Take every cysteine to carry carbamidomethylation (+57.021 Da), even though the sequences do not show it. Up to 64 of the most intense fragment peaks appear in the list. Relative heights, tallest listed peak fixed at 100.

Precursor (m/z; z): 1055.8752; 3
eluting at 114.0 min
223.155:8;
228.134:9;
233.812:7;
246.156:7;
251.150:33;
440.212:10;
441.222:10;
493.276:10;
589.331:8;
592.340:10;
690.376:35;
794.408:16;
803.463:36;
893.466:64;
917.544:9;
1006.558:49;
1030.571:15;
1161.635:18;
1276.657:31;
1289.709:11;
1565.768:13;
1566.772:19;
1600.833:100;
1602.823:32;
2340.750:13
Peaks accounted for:
| m/z | ion |
|---|---|
| 246.156 | y2 |
| 589.331 | y5 |
| 690.376 | y6 |
| 803.463 | y7 |
| 1030.571 | y9 |
| 1161.635 | y10 |
| 1276.657 | y11 |
| 1600.833 | y14 |
| 251.150 | b2 |
| 493.276 | b4 |
| 592.340 | b5 |
| 794.408 | b7 |
| 893.466 | b8 |
| 1006.558 | b9 |
| 1565.768 | b14 |
| 223.155 | a2 |
| 228.134 | int(IN) |
| 440.212 | int(PNLD) |
| 1566.772 | b14 isotope |
Best candidate: HLIEVSDVINDTTQPNLDMNLLTTEIAR [99%]
Modifications: none; Molecular formula: C135H225N37O48S; Monoisotopic mass: 3164.6023 Da; Precursor mass error: +0.5 ppm; Neutral mass: 3164.604 Da; Stretches of unproven order: H1-L2, I3-E4, S6-D7, N10-Q14, P15-L17, N20-L21, T24-I26, A27-R28

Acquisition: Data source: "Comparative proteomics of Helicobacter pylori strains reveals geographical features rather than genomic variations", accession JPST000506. Experimental condition: organism: Helicobacter pylori. Proteolysis was carried out with trypsin.